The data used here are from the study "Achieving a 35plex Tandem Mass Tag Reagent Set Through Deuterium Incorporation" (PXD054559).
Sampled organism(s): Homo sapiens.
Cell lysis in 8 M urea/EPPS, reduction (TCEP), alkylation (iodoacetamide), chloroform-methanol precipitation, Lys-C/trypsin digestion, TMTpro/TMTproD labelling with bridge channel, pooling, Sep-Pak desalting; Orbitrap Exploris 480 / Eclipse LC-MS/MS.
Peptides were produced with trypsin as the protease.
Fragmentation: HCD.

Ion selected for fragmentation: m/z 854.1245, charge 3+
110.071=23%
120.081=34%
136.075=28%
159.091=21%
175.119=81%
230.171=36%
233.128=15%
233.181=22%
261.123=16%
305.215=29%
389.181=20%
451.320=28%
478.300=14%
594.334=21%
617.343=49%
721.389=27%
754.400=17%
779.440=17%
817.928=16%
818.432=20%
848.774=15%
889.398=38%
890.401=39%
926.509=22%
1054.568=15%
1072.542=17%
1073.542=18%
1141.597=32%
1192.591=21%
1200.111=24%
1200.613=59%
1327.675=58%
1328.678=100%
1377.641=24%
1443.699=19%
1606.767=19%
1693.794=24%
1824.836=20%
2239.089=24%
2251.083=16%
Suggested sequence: [TMTpro]-K[TMTpro]MSYDWSQFNTLYLR 99%
Monoisotopic mass: 2559.3441 Da; Error: +3.0 ppm; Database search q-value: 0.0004; Taxon: Homo sapiens; Residues whose order the peaks leave open: K1-S3, Y4-D5, N10-L14
What each peak is:
175.119: y1
1327.675: y10
617.343: b5 2+
120.081: imm. F
1141.597: y9
305.215: whole tag
136.075: imm. Y
926.509: y7
159.091: imm. W
818.432: b8 2+ isotope
779.440: y6
817.928: b8 2+
1054.568: y8
478.300: b3 2+